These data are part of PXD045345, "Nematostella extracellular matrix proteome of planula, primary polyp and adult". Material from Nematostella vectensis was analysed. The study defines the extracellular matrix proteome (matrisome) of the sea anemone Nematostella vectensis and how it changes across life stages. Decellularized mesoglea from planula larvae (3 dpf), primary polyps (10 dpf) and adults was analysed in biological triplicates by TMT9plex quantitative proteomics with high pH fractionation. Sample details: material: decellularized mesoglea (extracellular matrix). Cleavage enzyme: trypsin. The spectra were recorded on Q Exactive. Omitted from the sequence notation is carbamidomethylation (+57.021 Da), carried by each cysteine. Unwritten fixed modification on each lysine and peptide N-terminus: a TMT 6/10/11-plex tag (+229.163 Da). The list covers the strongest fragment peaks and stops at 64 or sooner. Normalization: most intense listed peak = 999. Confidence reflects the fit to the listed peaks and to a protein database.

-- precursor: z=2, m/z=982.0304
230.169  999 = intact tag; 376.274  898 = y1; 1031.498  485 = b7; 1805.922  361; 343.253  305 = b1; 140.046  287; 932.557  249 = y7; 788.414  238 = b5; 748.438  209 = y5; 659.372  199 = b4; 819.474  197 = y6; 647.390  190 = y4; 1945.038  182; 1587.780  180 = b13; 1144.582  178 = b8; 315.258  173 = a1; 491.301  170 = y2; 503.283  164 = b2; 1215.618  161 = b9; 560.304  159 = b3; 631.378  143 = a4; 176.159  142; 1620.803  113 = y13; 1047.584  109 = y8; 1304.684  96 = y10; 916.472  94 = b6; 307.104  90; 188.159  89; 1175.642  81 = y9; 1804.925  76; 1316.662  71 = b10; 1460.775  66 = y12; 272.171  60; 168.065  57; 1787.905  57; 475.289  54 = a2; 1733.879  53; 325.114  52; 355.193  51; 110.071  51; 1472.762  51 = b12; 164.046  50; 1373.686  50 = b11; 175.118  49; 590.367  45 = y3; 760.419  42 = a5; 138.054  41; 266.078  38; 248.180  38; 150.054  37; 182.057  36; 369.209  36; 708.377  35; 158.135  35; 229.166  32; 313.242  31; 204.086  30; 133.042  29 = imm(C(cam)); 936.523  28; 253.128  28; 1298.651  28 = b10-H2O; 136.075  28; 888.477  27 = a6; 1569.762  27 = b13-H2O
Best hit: LCGVEQDLATGVDK
ID confidence: very strong, 99%
Alternative assignments: n/a
PTMs: only the fixed ones; Elemental formula: C78[13C]8H145N19[15N]2O28S; Monoisotopic mass: 1962.0498 Da; Error: -1.8 ppm; Bonds covered: 13 of 13; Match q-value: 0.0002; Source protein: Syntaxin binding protein 1 (NEMVEDRAFT_v1g98056, A7RYS1); Residues: 339-352; Protein's organism: Nematostella vectensis